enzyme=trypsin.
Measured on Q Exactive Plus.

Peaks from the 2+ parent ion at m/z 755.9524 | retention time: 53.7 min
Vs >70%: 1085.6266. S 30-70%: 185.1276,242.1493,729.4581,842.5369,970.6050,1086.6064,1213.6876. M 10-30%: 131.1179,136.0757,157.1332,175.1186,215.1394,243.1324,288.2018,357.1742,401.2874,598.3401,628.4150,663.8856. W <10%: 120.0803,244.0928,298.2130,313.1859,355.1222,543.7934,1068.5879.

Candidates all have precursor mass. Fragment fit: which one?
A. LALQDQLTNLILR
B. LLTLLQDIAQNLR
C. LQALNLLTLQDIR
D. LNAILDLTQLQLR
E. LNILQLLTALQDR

A fits best. b and y ions matched in the spectrum: 12 for A, 2 for B, 5 for C, 2 for D and 1 for E.

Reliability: 99%
Assigned peaks: a_2 157.1332, y_1 175.1186, b_2 185.1276, int. LT 215.1394, int. LQ 242.1493, int. QD 244.0928, y_2 288.2018, b_3 298.2130, int. ALQ 313.1859, int. LQD 357.1742, y_3 401.2874, y_10-H2O^2 598.3401, y_5 628.4150, y_11^2 663.8856, y_6 729.4581, y_7 842.5369, y_8 970.6050, y_9-NH3 1068.5879, y_9 1085.6266, y_10 1213.6876